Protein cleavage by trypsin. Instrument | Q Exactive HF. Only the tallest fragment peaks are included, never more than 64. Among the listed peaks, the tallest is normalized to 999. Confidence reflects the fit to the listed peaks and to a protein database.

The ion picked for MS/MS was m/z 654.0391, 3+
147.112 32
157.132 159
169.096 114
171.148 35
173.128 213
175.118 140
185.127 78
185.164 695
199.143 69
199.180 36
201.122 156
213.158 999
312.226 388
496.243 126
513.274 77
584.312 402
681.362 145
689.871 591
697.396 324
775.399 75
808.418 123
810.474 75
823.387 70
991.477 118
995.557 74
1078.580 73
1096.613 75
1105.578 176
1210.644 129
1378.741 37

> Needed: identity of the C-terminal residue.
Residue: lysine (K).

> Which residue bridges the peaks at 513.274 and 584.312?
The peaks are 71.038 apart, matching alanine (A) with residue mass 71.037.

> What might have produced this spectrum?
VLVVGNPANTNALIAASHAK (0.99)

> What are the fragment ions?
213.16 -> b2 | 185.16 -> a2 | 689.87 -> y14^2 | 584.31 -> y6 | 312.23 -> b3 | 697.40 -> y7 | 157.13 -> internal AL-28 | 201.12 -> y2-17 | 681.36 -> y14-17^2 | 1210.64 -> y12 | 496.24 -> y5-17 | 169.10 -> internal PA | 185.13 -> internal AL | 513.27 -> y5 | 775.40 -> y16^2 | 810.47 -> y8 | 1096.61 -> y11 | 995.56 -> y10 | 199.14 -> internal VV | 1378.74 -> y14 | 171.15 -> internal VV-28 | 147.11 -> y1

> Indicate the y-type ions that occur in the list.
y1, y5, y6, y7, y8, y10, y11, y12, y14 and y16.

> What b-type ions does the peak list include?
b2 and b3.